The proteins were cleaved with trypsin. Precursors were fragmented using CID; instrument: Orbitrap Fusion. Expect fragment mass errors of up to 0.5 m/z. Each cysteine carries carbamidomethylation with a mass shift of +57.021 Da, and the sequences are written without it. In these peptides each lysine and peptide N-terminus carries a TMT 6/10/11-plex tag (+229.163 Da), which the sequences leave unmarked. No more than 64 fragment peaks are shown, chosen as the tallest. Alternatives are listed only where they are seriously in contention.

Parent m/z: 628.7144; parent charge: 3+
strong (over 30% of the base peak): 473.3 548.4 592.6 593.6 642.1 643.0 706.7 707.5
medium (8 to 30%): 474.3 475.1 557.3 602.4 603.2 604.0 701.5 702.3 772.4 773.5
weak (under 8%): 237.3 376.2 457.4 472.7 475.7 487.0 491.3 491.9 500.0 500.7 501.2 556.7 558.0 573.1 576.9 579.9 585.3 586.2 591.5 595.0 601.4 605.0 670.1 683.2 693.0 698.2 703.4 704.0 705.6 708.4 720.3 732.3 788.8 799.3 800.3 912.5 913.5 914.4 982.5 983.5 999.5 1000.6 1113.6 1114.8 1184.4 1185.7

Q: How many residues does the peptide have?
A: Its length is 13 residues.

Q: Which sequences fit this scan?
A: FPEPVISIAVEPK - 0.99

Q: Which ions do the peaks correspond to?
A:
- y1, 376.2
- y2, 473.3
- y3, 602.4
- y4, 701.5
- y5, 772.4
- y7++, 487.0
- b5, 799.3
- b6, 912.5
- b7, 999.5
- b8++, 557.3
- b10++, 642.1
- b11++, 706.7
- b7-H2O++, 491.3
- b9++ or y9++, 592.6

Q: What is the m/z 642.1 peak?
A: The peak at m/z 642.1 is b10++: the first 10 residues (FPEPVISIAV), charge 2+.